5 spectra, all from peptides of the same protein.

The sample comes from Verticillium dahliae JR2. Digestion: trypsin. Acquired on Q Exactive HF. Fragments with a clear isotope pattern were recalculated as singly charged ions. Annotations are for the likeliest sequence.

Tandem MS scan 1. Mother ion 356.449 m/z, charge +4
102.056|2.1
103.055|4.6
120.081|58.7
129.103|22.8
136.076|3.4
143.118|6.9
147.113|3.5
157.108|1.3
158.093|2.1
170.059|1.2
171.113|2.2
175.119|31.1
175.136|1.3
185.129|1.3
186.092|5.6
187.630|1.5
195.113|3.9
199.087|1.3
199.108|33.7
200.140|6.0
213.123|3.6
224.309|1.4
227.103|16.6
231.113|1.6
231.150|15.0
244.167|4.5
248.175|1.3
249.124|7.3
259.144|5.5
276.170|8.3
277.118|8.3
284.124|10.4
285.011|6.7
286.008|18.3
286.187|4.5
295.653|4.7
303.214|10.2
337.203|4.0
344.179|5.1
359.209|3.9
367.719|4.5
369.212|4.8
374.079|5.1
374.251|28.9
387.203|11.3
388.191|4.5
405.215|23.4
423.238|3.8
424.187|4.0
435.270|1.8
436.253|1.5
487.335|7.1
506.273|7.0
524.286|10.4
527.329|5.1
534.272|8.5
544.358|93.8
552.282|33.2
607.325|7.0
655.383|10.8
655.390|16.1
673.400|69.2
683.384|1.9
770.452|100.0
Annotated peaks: {"102.056": "immonium E", "120.081": "immonium F", "143.118": "internal GI-CO", "157.108": "y1-H2O", "158.093": "y1-NH3", "171.113": "internal GI", "175.119": "y1", "185.129": "internal IA", "187.630": "y3 2+", "199.108": "internal TP", "200.140": "internal AK", "227.103": "internal PE", "231.113": "internal FT-H2O", "248.175": "a2", "249.124": "internal FT", "259.144": "b2-NH3", "276.170": "b2", "277.118": "internal FE", "284.124": "internal PEG", "286.187": "y2-NH3", "303.214": "y2", "337.203": "y6 2+", "374.251": "y3", "387.203": "b3-H2O", "388.191": "b3-NH3", "405.215": "b3", "424.187": "internal FEF", "436.253": "y8 2+", "487.335": "y4", "524.286": "a4", "527.329": "y5-NH3", "534.272": "b4-H2O", "544.358": "y5", "552.282": "b4", "655.390": "y6-H2O", "673.400": "y6", "770.452": "y7"}
Proposed peptides:
1) KFEFTPEGIAKR [99%]

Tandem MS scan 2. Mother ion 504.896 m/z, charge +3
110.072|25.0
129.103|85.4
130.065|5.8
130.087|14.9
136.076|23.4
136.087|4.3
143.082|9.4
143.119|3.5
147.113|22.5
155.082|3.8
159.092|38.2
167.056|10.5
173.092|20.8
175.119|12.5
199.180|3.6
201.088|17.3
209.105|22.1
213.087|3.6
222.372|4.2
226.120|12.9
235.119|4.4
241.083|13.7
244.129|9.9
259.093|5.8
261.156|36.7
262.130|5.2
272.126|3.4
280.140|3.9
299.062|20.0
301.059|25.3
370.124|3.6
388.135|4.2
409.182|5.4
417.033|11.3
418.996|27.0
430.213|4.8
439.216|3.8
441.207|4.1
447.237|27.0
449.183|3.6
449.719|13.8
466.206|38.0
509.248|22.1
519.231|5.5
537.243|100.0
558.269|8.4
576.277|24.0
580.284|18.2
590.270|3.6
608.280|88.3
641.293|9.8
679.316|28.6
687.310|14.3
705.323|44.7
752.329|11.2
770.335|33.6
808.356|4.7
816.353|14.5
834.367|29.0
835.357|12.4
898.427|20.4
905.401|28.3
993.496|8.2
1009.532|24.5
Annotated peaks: {"110.072": "immonium H", "129.103": "y1-H2O", "130.087": "y1-NH3", "143.082": "internal AA", "147.113": "y1", "159.092": "immonium W", "173.092": "internal AE-CO", "201.088": "internal AE", "209.105": "b2", "241.083": "internal EE-H2O", "244.129": "y2-NH3", "259.093": "internal EE", "261.156": "y2", "262.130": "b3-H2O", "272.126": "internal AAE", "280.140": "b3", "370.124": "internal EEE-H2O", "388.135": "internal EEE", "409.182": "b4", "430.213": "y3-NH3", "447.237": "y3", "466.206": "b5", "509.248": "a6", "519.231": "b6-H2O", "537.243": "b6", "558.269": "y4-H2O", "576.277": "y4", "580.284": "a7", "590.270": "b7-H2O", "608.280": "b7", "679.316": "b8", "687.310": "y5-H2O", "705.323": "y5", "808.356": "b9", "816.353": "y6-H2O", "834.367": "y6", "905.401": "y7"}
Proposed peptides:
1) HAAEGAAAEEEWNK [99%]

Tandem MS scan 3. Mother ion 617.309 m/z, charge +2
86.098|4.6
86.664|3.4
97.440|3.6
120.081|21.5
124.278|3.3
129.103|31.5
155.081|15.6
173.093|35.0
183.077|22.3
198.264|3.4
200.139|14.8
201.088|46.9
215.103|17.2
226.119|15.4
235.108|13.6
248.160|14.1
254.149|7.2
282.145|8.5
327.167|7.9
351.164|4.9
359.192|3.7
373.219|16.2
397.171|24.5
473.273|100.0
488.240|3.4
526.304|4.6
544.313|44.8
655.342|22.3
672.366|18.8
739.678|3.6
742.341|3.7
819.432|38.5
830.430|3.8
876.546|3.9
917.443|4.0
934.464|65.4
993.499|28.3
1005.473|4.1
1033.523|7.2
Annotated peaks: {"120.081": "immonium F", "129.103": "y1-H2O", "173.093": "a2", "183.077": "b2-H2O", "201.088": "b2", "215.103": "internal VD", "226.119": "internal PQ", "248.160": "y2", "282.145": "b3-H2O", "327.167": "internal PQT", "359.192": "y3-NH3", "397.171": "b4-H2O", "473.273": "y4", "526.304": "y5-H2O", "544.313": "y5", "655.342": "y6-NH3", "672.366": "y6", "819.432": "y7", "917.443": "y8-NH3", "934.464": "y8", "1033.523": "y9"}
Proposed peptides:
1) EAVDFQAPQTK [99%]

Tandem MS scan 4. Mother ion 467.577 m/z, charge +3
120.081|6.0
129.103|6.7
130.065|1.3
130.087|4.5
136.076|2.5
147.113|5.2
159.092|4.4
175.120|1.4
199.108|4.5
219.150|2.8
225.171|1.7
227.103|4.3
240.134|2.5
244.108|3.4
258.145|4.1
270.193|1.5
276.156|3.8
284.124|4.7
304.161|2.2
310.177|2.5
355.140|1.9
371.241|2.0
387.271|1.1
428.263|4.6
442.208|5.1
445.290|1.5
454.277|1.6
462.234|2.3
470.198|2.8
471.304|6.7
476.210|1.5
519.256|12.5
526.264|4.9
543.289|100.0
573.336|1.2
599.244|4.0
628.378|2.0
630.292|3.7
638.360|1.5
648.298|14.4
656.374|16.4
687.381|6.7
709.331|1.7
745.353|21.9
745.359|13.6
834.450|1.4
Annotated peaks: {"129.103": "y1-H2O", "130.087": "y1-NH3", "147.113": "y1", "159.092": "immonium W", "199.108": "internal PE-CO", "227.103": "internal PE", "244.108": "internal GW", "258.145": "y2-H2O", "270.193": "b2", "276.156": "y2", "284.124": "internal PEG", "371.241": "b3", "428.263": "b4", "462.234": "y3", "519.256": "y4", "526.264": "b5-NH3", "543.289": "b5", "599.244": "internal PEGWE", "628.378": "a6", "630.292": "y5-H2O", "638.360": "b6-H2O", "648.298": "y5", "656.374": "b6", "745.353": "y6"}
Proposed peptides:
1) RLTGDLPEGWEK [99%]

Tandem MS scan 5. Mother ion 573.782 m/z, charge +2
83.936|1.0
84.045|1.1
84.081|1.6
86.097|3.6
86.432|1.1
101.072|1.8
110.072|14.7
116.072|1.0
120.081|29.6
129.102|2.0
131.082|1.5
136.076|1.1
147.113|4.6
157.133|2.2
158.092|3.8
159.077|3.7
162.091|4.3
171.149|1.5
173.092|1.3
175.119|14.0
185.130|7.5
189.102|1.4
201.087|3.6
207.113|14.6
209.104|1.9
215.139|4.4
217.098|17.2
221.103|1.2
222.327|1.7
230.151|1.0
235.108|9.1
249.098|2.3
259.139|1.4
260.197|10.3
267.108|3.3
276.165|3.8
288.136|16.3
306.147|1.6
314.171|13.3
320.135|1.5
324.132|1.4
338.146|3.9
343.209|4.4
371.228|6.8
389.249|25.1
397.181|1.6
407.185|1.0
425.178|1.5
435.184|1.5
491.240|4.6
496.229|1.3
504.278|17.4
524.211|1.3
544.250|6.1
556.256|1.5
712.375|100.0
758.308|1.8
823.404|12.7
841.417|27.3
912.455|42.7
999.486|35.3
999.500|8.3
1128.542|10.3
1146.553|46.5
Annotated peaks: {"84.045": "immonium E-H2O", "86.097": "immonium L/I", "110.072": "immonium H", "120.081": "immonium F", "131.082": "internal SA-CO", "158.092": "y1-NH3", "159.077": "internal SA", "173.092": "internal AE-CO", "175.119": "y1", "201.087": "internal AE", "207.113": "a2", "209.104": "internal HA", "215.139": "internal LT", "217.098": "b2-H2O", "235.108": "b2", "249.098": "internal EH-H2O", "259.139": "y2-NH3", "267.108": "internal EH", "276.165": "y2", "288.136": "b3-H2O", "306.147": "b3", "320.135": "internal AEH-H2O", "324.132": "internal HAD", "338.146": "internal AEH", "389.249": "y3", "425.178": "internal SAEH", "435.184": "b4", "491.240": "y9-H2O 2+", "504.278": "y4", "712.375": "y6", "758.308": "b7", "823.404": "y7-H2O", "841.417": "y7", "912.455": "y8", "999.486": "y9", "1146.553": "p"}
Proposed peptides:
1) FSAEHADLTR [99%]

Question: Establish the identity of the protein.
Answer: Transketolase (BJF96_g2608, A0A2J8FS45).

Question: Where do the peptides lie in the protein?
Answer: HAAEGAAAEEEWNK (301-314), FSAEHADLTR (323-332), RLTGDLPEGWEK (333-344), EAVDFQAPQTK (393-403), KFEFTPEGIAKR (648-659).

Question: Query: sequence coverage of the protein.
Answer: 59 of 685 residues, which is 9%.